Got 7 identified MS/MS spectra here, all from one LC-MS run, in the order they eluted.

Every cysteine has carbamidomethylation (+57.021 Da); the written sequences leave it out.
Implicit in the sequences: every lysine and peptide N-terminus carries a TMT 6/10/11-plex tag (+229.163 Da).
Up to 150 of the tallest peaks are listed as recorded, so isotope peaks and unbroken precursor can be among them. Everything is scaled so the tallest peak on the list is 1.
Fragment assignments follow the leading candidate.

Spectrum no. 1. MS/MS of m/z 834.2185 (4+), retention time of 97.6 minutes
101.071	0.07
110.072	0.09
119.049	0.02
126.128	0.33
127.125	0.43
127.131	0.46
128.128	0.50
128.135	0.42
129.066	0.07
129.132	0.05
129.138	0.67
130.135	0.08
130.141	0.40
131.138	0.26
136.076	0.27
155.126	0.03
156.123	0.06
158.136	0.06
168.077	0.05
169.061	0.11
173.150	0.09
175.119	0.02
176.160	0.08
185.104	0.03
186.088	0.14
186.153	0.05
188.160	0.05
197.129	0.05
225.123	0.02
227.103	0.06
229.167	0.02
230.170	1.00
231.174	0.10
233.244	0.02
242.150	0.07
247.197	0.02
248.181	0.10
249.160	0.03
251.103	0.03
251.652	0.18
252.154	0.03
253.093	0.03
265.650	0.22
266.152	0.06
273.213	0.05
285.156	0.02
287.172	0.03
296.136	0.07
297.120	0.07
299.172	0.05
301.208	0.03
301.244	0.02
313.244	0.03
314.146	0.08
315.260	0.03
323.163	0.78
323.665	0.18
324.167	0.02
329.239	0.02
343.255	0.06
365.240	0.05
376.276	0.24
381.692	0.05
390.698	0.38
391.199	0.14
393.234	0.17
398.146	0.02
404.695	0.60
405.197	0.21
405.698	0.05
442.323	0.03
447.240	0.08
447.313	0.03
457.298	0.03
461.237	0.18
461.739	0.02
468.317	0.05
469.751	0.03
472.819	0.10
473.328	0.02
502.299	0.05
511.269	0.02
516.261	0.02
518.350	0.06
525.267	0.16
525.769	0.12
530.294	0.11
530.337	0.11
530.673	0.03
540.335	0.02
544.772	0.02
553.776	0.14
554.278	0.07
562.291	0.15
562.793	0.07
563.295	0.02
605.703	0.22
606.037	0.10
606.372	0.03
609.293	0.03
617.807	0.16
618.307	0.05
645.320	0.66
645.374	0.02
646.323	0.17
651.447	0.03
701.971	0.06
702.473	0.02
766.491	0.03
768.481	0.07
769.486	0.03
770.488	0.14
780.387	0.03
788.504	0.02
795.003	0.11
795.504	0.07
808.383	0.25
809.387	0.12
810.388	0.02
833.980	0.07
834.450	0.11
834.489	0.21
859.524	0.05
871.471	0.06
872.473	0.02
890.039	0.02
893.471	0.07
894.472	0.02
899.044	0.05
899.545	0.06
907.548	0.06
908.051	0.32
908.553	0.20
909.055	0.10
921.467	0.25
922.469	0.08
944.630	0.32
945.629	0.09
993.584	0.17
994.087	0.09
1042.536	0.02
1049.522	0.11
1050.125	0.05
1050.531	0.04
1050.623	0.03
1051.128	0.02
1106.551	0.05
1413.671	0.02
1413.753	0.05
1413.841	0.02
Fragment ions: imm(Q) = 101.07; imm(H) = 110.07; reporter ion = 126.13; reporter ion = 127.13; reporter ion = 127.13; reporter ion = 128.13; reporter ion = 128.14; reporter ion = 129.13; reporter ion = 129.14; reporter ion = 130.14; reporter ion = 130.14; reporter ion = 131.14; imm(Y) = 136.08; internal QG = 186.09; internal PE = 227.10; cleaved tag = 230.17; cleaved tag 13C = 231.17; internal LQ = 242.15; internal HD = 253.09; b2^2 = 265.65; b2^2 13C = 266.15; internal IGN = 285.16; internal LQG = 299.17; internal QGQ = 314.15; b3^2 = 323.16; b3^2 13C = 323.67; b3^2 13C2 = 324.17; a1 = 365.24; y1 = 376.28; b1 = 393.23; b4^2 = 404.70; b4^2 13C = 405.20; b4^2 13C2 = 405.70; b5^2 = 461.24; b5^2 13C = 461.74; y6^3 = 468.32; y4^2 = 472.82; a2 = 502.30; b6-H2O^2 = 516.26; b6^2 = 525.27; b6^2 13C = 525.77; b2 = 530.29; y8^3 = 530.34; y8^3 13C = 530.67; b7-H2O^2 = 544.77; b7^2 = 553.78; b7^2 13C = 554.28; y10^3 = 605.70; y10^3 13C = 606.04; y10^3 13C2 = 606.37; b8-NH3^2 = 609.29; b8^2 = 617.81; b8^2 13C = 618.31; b3 = 645.32; internal GETK = 645.37; b3 13C = 646.32; y5^2 = 651.45; y6^2 = 701.97; y6^2 13C = 702.47; y7^2 = 766.49; a4 = 780.39; y8^2 = 795.00; y8^2 13C = 795.50; b4 = 808.38; b4 13C = 809.39; b4 13C2 = 810.39; y9^2 = 859.52; internal PEGETK = 871.47; internal PEGETK 13C = 872.47; a5 = 893.47; a5 13C = 894.47; y10-H2O^2 = 899.04; y10-NH3^2 = 899.55; y10^2 = 908.05; y10^2 13C = 908.55; y10^2 13C2 = 909.06; b5 = 921.47; b5 13C = 922.47; y4 = 944.63; y4 13C = 945.63; y12^2 = 993.58; y12^2 13C = 994.09; b6 = 1049.52; y13^2 = 1050.13; b6 13C = 1050.53; y13^2 13C = 1050.62; y13^2 13C2 = 1051.13; b7 = 1106.55
Leading candidate: YHDYLQGQIGNPEGETKPNKK at M+1 (confident)
Modified residues: only the fixed ones
Backbone bonds with an ion: 17 of 20
Neutral mass: 3332.845 Da (M+1 peak)

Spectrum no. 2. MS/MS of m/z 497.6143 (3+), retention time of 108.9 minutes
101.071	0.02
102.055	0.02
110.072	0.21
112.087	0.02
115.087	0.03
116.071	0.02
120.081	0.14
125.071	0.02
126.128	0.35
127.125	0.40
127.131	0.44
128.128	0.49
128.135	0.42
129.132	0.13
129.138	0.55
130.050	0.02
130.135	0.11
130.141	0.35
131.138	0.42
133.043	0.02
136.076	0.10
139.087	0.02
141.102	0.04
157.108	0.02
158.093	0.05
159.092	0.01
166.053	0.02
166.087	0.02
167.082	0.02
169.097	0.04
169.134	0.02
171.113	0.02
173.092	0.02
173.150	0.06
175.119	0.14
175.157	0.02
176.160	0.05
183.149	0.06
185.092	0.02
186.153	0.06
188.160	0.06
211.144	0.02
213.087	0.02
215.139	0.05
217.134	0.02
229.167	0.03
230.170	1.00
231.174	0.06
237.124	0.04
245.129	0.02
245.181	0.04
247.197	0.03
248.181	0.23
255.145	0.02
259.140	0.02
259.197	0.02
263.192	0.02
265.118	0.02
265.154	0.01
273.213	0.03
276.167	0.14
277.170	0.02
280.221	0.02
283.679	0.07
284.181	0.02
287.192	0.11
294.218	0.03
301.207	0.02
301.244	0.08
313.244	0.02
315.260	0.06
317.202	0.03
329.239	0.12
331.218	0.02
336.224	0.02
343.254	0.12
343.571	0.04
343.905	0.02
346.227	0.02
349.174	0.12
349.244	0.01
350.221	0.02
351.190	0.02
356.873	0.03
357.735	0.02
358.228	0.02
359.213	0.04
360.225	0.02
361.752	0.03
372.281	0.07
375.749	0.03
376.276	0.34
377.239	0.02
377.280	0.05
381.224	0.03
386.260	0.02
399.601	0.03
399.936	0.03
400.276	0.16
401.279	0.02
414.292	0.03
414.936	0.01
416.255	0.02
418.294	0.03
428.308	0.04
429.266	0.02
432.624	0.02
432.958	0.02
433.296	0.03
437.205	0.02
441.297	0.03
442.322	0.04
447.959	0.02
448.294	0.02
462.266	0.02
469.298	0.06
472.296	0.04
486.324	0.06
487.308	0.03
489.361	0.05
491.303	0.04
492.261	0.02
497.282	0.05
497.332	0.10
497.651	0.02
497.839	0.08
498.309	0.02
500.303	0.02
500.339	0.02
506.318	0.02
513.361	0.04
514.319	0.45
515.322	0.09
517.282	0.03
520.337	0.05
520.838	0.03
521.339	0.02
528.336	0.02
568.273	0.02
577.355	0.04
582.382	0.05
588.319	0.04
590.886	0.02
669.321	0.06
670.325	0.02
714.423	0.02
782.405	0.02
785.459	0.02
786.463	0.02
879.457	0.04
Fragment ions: imm(E) = 102.06; imm(R-NH3) = 112.09; reporter ion = 126.13; reporter ion = 127.13; reporter ion = 127.13; reporter ion = 128.13; reporter ion = 128.14; reporter ion = 129.13; reporter ion = 129.14; reporter ion = 130.14; reporter ion = 130.14; reporter ion = 131.14; imm(Y) = 136.08; y1-H2O = 157.11; y1-NH3 = 158.09; y1 = 175.12; cleaved tag = 230.17; cleaved tag 13C = 231.17; y2-NH3 = 259.14; a1 = 259.20; y2 = 276.17; y2 13C = 277.17; b1 = 287.19; a2 = 372.28; b2 = 400.28; b2 13C = 401.28; a3 = 486.32; prec^3 = 497.28; b3 = 514.32; b3 13C = 515.32; y4 = 568.27; y5 = 669.32; y5 13C = 670.33; y6 = 782.41; y7 = 879.46
Leading candidate: GLNPPITYETR at M+1 (confident)
Modified residues: only the fixed ones
Backbone bonds with an ion: 9 of 10
Neutral mass: 1489.821 Da (M+1 peak)

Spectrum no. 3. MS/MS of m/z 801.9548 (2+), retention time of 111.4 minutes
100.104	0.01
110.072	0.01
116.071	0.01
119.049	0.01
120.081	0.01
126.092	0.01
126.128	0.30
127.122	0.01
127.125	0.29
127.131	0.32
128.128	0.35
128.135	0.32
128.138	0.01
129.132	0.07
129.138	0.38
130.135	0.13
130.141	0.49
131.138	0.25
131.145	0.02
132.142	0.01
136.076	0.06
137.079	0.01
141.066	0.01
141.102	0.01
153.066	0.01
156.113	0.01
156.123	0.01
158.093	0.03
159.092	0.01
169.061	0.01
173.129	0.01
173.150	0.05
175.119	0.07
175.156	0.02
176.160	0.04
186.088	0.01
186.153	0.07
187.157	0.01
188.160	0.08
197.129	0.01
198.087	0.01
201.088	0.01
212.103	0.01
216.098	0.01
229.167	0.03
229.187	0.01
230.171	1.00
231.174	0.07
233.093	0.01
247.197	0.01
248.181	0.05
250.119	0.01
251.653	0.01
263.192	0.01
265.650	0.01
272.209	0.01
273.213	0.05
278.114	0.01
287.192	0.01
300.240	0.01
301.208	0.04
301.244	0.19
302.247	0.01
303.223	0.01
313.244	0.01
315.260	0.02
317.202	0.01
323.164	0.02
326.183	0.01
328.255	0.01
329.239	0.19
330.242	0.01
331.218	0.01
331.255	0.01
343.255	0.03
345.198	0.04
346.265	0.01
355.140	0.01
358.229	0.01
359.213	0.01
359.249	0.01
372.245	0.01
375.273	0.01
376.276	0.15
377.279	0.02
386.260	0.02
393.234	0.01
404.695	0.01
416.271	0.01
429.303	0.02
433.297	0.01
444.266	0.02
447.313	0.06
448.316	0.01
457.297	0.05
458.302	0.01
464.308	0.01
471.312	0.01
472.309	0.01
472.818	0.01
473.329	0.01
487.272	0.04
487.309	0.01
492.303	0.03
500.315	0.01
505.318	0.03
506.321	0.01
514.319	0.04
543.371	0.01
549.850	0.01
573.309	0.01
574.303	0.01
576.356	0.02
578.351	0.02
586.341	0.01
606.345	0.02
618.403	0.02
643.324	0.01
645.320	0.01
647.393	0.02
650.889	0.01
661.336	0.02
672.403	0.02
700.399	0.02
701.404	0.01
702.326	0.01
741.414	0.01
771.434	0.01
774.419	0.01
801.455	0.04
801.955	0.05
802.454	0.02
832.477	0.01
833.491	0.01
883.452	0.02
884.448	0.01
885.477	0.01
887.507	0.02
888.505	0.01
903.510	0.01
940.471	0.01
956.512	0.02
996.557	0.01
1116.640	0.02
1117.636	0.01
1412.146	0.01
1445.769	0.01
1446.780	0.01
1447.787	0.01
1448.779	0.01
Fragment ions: reporter ion = 126.13; reporter ion = 127.12; reporter ion = 127.13; reporter ion = 127.13; reporter ion = 128.13; reporter ion = 128.14; reporter ion = 128.14; reporter ion = 129.13; reporter ion = 129.14; reporter ion = 130.14; reporter ion = 130.14; reporter ion = 131.14; reporter ion = 131.15; reporter ion 13C = 132.14; imm(Y) = 136.08; imm(Y) 13C = 137.08; cleaved tag = 230.17; cleaved tag 13C = 231.17; a1 = 301.24; a1 13C = 302.25; b1 = 329.24; b1 13C = 330.24; y1-NH3 = 359.25; y1 = 376.28; y1 13C = 377.28; a2 = 464.31; y2-H2O = 487.31; b2 = 492.30; y2 = 505.32; y2 13C = 506.32; a3 = 578.35; b3 = 606.35; y3 = 618.40; prec^2 = 801.46; prec^2 13C = 801.96; prec^2 13C2 = 802.45; y5 = 833.49; b5 = 883.45; b5 13C = 884.45; y6 = 996.56
Leading candidate: VYNYNTLEK at M+1 (confident)
Modified residues: only the fixed ones
Backbone bonds with an ion: 8 of 8
Neutral mass: 1601.895 Da (M+1 peak)

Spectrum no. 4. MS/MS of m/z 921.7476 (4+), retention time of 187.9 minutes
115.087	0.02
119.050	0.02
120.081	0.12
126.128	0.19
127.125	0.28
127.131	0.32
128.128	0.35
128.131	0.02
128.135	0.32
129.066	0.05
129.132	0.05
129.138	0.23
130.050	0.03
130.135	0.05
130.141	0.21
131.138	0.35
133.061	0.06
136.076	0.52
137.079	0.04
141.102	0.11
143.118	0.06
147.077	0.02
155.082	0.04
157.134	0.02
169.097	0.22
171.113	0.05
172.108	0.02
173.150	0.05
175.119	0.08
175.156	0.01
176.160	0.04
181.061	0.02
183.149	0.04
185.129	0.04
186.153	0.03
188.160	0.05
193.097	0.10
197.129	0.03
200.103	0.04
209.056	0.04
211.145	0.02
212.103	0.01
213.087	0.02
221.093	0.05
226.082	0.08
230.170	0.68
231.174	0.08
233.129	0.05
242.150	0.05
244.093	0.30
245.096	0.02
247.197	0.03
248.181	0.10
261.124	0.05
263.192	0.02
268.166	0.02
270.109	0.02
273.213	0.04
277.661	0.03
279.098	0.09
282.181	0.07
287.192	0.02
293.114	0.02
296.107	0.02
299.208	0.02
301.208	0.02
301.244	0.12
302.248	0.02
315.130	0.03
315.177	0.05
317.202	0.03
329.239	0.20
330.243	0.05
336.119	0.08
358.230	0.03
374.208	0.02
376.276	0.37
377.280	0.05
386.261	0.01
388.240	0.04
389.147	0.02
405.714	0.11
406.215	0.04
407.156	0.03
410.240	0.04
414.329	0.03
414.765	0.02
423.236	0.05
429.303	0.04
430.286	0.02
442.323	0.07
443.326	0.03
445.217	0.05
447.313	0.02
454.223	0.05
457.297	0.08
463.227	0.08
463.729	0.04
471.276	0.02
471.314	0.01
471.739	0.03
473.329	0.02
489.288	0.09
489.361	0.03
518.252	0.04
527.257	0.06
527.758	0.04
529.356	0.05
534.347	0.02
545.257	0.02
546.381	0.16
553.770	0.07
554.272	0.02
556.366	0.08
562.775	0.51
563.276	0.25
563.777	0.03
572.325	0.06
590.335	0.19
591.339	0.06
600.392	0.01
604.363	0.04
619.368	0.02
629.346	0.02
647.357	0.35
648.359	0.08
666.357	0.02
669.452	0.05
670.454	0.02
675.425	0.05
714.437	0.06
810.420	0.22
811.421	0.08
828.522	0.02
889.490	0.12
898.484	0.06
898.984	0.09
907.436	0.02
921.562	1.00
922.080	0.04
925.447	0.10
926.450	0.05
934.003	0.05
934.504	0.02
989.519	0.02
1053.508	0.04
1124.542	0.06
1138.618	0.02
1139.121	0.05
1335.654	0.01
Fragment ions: imm(F) = 120.08; reporter ion = 126.13; reporter ion = 127.13; reporter ion = 127.13; reporter ion = 128.13; reporter ion = 128.13; reporter ion = 128.14; reporter ion = 129.13; reporter ion = 129.14; reporter ion = 130.14; reporter ion = 130.14; reporter ion = 131.14; imm(Y) = 136.08; imm(Y) 13C = 137.08; cleaved tag = 230.17; cleaved tag 13C = 231.17; internal AVA = 242.15; internal ALP = 282.18; b1 = 287.19; internal DQA = 315.13; internal GYD = 336.12; y1 = 376.28; y1 13C = 377.28; b2 = 388.24; internal YDQ = 407.16; internal PALQ = 410.24; b3-H2O = 471.28; b3 = 489.29; b4-H2O = 572.33; b4 = 590.34; b4 13C = 591.34; y3 = 604.36; y6^2 = 619.37; b5-H2O = 629.35; b5 = 647.36; b5 13C = 648.36; b6 = 810.42; b6 13C = 811.42; y12^2 = 898.48; y12^2 13C = 898.98; b7-H2O = 907.44; b7 = 925.45; b7 13C = 926.45; y13^2 = 934.00; y13^2 13C = 934.50; y14-NH3^2 = 989.52; b8 = 1053.51; b9 = 1124.54; y17^2 = 1138.62; y17^2 13C = 1139.12
Leading candidate: GTTTGYDQAVALPALQAGGDESLFKENNK at M+1 (confident)
Modified residues: only the fixed ones
Backbone bonds with an ion: 15 of 28
Neutral mass: 3682.961 Da (M+1 peak)

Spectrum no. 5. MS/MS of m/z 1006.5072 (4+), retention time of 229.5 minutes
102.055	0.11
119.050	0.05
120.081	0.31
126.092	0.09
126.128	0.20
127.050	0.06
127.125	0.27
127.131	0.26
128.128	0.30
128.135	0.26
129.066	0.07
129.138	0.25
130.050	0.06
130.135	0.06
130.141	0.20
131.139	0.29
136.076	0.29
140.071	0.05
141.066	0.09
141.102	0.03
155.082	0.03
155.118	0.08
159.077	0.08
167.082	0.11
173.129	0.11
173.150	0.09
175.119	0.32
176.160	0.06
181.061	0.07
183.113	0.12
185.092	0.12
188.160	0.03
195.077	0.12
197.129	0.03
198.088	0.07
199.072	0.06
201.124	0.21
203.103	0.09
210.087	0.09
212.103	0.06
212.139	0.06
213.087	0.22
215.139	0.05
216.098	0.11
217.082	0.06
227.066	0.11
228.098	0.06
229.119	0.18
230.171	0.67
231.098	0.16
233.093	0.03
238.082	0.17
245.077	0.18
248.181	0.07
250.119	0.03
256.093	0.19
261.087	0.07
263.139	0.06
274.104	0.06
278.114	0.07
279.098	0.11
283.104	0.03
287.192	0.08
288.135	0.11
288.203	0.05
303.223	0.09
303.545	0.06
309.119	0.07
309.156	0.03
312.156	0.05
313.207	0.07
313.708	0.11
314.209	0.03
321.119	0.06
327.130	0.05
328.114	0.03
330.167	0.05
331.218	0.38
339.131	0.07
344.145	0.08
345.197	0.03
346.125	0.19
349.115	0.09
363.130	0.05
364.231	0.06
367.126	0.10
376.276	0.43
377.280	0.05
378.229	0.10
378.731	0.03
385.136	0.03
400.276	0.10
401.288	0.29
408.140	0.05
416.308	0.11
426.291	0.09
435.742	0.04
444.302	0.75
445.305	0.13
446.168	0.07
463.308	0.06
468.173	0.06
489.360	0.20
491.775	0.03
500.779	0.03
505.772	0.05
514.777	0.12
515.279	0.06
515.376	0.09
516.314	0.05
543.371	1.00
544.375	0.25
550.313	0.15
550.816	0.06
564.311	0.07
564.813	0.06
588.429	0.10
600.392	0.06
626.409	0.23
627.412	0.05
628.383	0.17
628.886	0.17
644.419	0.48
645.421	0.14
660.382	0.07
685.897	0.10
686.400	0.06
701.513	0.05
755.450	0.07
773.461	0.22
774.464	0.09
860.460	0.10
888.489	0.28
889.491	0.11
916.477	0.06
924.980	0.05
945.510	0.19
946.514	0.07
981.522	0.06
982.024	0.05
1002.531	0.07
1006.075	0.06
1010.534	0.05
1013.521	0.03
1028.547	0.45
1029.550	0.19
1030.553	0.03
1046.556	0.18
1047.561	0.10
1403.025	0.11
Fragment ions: imm(E) = 102.06; imm(F) = 120.08; reporter ion = 126.13; reporter ion = 127.13; reporter ion = 127.13; reporter ion = 128.13; reporter ion = 128.14; reporter ion = 129.14; reporter ion = 130.14; reporter ion = 130.14; reporter ion = 131.14; imm(Y) = 136.08; internal GT-H2O = 141.07; internal GT = 159.08; internal VT-CO = 173.13; y1 = 175.12; internal VT-H2O = 183.11; internal TN-H2O = 198.09; internal ES-H2O = 199.07; internal VT = 201.12; internal TE-CO = 203.10; internal TE-H2O = 213.09; internal TN = 216.10; internal ES = 217.08; internal ED-H2O = 227.07; internal VE = 229.12; cleaved tag = 230.17; internal TE = 231.10; internal ED = 245.08; internal NY-CO = 250.12; internal DGT-H2O = 256.09; internal DGT = 274.10; internal NY = 278.11; internal YD = 279.10; y2 = 288.20; a1 = 303.22; internal VTE-H2O = 312.16; internal IVT = 314.21; internal TED-H2O = 328.11; internal VTE = 330.17; b1 = 331.22; internal DEV = 344.15; internal TED = 346.13; y3 = 401.29; internal YDE = 408.14; a2 = 416.31; b2-H2O = 426.29; b2 = 444.30; b2 13C = 445.31; a3 = 515.38; y4 = 516.31; b3 = 543.37; b3 13C = 544.38; internal LKE = 600.39; b4-H2O = 626.41; b4-H2O 13C = 627.41; y9-CH4SO^2 = 628.38; y9-CH4SO^2 13C = 628.89; b4 = 644.42; b4 13C = 645.42; y9^2 = 660.38; b5-H2O = 755.45; b5 = 773.46; b5 13C = 774.46; b6 = 888.49; b6 13C = 889.49; b7 = 945.51; b7 13C = 946.51; y15-CH4SO^2 = 981.52; y15-CH4SO^2 13C = 982.02; y15^2 = 1013.52; b8-H2O = 1028.55; b8-H2O 13C = 1029.55; b8-H2O 13C2 = 1030.55; b8 = 1046.56; b8 13C = 1047.56
Leading candidate: TIVTEDGTVETNYDEVIESFDDM(ox)GLKEDLLR at M+2 (fairly confident)
Modified residues: oxidation on M23
Backbone bonds with an ion: 14 of 30
Neutral mass: 4022.000 Da (M+2 peak)

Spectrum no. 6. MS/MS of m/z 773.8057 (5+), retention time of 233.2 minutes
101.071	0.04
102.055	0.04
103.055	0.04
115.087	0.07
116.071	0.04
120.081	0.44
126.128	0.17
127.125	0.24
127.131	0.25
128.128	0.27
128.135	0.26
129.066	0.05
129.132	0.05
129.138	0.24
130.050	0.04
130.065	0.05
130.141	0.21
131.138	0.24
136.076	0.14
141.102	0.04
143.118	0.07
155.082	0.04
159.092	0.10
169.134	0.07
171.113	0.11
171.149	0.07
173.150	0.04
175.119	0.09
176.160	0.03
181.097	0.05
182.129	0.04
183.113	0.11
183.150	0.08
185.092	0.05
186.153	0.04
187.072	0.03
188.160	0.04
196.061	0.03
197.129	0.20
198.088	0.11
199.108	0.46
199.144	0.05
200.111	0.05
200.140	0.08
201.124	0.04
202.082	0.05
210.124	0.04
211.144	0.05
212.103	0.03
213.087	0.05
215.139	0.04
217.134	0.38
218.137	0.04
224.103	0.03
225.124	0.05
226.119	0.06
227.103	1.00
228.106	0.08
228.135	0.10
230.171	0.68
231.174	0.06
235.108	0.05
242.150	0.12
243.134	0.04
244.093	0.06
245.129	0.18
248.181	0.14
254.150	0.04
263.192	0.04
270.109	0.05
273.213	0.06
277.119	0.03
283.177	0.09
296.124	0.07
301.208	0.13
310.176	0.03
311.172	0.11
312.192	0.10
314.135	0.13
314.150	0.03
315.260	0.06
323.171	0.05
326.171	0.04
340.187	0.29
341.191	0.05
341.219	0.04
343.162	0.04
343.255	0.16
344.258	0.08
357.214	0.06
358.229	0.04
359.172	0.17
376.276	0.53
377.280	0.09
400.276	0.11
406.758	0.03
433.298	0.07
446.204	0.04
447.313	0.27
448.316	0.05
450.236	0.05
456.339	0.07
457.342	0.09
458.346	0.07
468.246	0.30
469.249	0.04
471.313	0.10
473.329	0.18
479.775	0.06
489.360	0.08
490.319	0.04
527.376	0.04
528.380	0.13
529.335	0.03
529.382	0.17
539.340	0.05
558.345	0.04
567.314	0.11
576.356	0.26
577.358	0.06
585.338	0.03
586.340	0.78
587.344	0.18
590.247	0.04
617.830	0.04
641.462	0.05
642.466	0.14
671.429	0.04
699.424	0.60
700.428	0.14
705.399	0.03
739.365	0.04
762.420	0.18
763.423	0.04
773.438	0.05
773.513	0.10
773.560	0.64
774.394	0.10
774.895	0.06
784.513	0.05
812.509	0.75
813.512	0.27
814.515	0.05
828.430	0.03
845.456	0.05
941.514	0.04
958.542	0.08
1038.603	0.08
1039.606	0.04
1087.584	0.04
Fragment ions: imm(Q) = 101.07; imm(E) = 102.06; imm(F) = 120.08; reporter ion = 126.13; reporter ion = 127.13; reporter ion = 127.13; reporter ion = 128.13; reporter ion = 128.14; reporter ion = 129.13; reporter ion = 129.14; reporter ion = 130.14; reporter ion = 131.14; internal VAG = 228.14; cleaved tag = 230.17; cleaved tag 13C = 231.17; internal AGD = 244.09; internal GDP = 270.11; a1 = 273.21; internal PTD-H2O = 296.12; b1 = 301.21; internal PTD = 314.14; internal LPE = 340.19; internal LPE 13C = 341.19; internal IQV = 341.22; internal VAGD = 343.16; internal PFN = 359.17; y1 = 376.28; y1 13C = 377.28; b2 = 400.28; internal PFNS = 446.20; y2 = 447.31; y2 13C = 448.32; internal PEIQ = 468.25; internal PEIQ 13C = 469.25; b3 = 471.31; y3-H2O = 558.35; internal PEIQV = 567.31; y3 = 576.36; y3 13C = 577.36; b4 = 586.34; b4 13C = 587.34; internal PTDFE = 590.25; a5 = 671.43; b5 = 699.42; b5 13C = 700.43; y4 = 705.40; y5 = 762.42; y5 13C = 763.42; a6 = 784.51; b6 = 812.51; b6 13C = 813.51; b6 13C2 = 814.52; y6-CH4SO = 845.46; y7-CH4SO = 958.54; b8 = 1038.60; b8 13C = 1039.61; y8-CH4SO = 1087.58
Leading candidate: AVADLLPEIQVVAGDPFNSSPTDFELM(ox)GEEAK at M+1 (fairly confident)
Modified residues: oxidation on M27
Backbone bonds with an ion: 12 of 31
Neutral mass: 3863.992 Da (M+1 peak)

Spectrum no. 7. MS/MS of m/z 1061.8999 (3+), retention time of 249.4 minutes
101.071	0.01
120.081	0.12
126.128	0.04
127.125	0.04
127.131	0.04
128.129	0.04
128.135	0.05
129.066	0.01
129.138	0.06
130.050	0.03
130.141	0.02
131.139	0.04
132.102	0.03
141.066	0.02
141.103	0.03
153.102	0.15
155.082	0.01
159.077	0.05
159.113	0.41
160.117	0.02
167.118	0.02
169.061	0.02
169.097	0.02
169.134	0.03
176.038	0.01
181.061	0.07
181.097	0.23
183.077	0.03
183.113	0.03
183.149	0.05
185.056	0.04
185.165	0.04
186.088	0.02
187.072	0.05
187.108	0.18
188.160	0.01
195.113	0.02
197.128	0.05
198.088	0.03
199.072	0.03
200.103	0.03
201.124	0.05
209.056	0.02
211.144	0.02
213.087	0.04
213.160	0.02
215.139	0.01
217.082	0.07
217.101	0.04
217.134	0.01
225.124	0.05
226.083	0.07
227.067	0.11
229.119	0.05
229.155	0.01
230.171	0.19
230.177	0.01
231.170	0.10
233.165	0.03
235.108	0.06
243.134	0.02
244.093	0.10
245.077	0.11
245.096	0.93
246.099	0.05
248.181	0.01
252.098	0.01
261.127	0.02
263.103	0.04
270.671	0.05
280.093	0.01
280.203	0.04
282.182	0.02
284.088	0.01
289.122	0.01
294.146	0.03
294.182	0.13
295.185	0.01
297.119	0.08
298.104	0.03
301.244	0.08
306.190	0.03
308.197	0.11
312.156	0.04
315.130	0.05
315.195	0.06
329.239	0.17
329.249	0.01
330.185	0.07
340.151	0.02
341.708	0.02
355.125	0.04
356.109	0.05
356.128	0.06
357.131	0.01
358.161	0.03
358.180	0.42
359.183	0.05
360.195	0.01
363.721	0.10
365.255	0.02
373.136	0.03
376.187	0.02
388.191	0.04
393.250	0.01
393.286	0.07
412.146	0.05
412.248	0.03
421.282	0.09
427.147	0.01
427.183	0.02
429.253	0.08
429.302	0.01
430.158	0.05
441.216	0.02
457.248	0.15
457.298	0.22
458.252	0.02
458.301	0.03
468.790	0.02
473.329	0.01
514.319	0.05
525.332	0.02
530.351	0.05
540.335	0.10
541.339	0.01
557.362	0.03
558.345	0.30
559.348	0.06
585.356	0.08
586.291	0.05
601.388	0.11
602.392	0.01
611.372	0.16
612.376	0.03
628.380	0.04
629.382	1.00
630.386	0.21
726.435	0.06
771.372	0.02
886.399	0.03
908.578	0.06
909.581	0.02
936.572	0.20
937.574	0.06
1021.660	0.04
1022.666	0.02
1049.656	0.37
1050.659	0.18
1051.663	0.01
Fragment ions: imm(Q) = 101.07; imm(F) = 120.08; reporter ion = 126.13; reporter ion = 127.13; reporter ion = 127.13; reporter ion = 128.13; reporter ion = 128.14; reporter ion = 129.14; reporter ion = 130.14; reporter ion = 131.14; y1 = 132.10; y2-H2O = 213.16; cleaved tag = 230.17; y2 = 231.17; internal EGQ-H2O = 297.12; a1 = 301.24; internal PPL = 308.20; internal EGQ = 315.13; b1 = 329.24; internal DEL-H2O = 340.15; internal QDE-H2O = 355.13; internal DEL = 358.16; internal LPM(ox) = 358.18; internal LPM(ox) 13C = 359.18; internal M(ox)LV = 360.20; internal QDE = 373.14; internal DFI = 376.19; internal PPLL = 421.28; a2 = 429.30; internal EGQD = 430.16; internal PM(ox)LV = 457.25; b2 = 457.30; internal PM(ox)LV 13C = 458.25; b2 13C = 458.30; a3 = 530.35; b3-H2O = 540.34; b3-H2O 13C = 541.34; b3 = 558.35; b3 13C = 559.35; internal PM(ox)LVE = 586.29; a4 = 601.39; a4 13C = 602.39; b4-H2O = 611.37; b4-H2O 13C = 612.38; b4 = 629.38; b4 13C = 630.39; b5 = 726.44; a7 = 908.58; a7 13C = 909.58; b7 = 936.57; b7 13C = 937.57; a8 = 1021.66; a8 13C = 1022.67; b8 = 1049.66; b8 13C = 1050.66; b8 13C2 = 1051.66
Leading candidate: VQTAPPLLPM(ox)LVEGQDFIDAQDELSVL (fairly confident)
Modified residues: oxidation on M10
Backbone bonds with an ion: 9 of 26
Neutral mass: 3182.678 Da

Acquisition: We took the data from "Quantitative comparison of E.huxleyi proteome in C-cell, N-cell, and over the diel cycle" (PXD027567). The sample analysed here came from Emiliania huxleyi. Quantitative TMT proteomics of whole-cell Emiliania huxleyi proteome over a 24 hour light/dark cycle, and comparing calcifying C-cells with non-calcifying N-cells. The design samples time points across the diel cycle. Proteolytic enzyme: trypsin. Mass spectrometer Q Exactive HF, fragmentation HCD.